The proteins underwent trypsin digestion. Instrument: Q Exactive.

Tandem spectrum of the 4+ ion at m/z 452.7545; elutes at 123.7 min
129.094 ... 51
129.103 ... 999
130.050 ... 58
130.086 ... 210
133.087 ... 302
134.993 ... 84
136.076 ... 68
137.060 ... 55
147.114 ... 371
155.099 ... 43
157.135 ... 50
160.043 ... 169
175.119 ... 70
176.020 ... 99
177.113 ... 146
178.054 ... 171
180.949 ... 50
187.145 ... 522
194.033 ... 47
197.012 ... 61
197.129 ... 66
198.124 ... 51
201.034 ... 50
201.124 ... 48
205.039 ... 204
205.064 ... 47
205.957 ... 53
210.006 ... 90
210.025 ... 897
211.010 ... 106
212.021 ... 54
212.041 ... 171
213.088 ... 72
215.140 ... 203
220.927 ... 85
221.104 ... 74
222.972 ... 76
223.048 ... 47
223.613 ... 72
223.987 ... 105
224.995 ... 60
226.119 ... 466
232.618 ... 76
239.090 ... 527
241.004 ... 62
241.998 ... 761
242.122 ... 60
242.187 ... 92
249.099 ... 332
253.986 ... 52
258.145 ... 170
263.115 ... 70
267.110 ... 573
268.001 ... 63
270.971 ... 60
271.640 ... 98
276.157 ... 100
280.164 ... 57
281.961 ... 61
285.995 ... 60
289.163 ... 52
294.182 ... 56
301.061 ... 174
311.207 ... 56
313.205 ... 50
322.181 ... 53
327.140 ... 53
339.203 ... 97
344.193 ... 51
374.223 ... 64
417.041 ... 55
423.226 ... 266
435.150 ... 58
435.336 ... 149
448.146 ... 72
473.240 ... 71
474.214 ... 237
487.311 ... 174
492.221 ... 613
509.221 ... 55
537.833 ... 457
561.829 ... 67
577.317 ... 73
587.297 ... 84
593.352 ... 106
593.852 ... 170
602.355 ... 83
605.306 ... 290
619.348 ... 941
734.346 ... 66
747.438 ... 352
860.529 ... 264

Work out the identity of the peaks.
129.103 y1-H2O; 130.086 y1-NH3; 147.114 y1; 249.099 b2-H2O; 258.145 y2-H2O; 267.110 b2; 276.157 y2; 339.203 int. PQI; 374.223 y6++; 423.226 y3; 473.240 int. PVFE; 474.214 b4-H2O; 487.311 y8++; 492.221 b4; 537.833 y9++; 587.297 b5-H2O; 593.352 y10-H2O++; 602.355 y10++; 605.306 b5; 619.348 y5; 734.346 b6; 747.438 y6; 860.529 y7

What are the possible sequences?
EHPQIETLLKPVFEK (prob. 99%)

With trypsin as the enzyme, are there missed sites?
No.

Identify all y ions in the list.
y1, y2, y3, y5, y6, y7, y8, y9 and y10.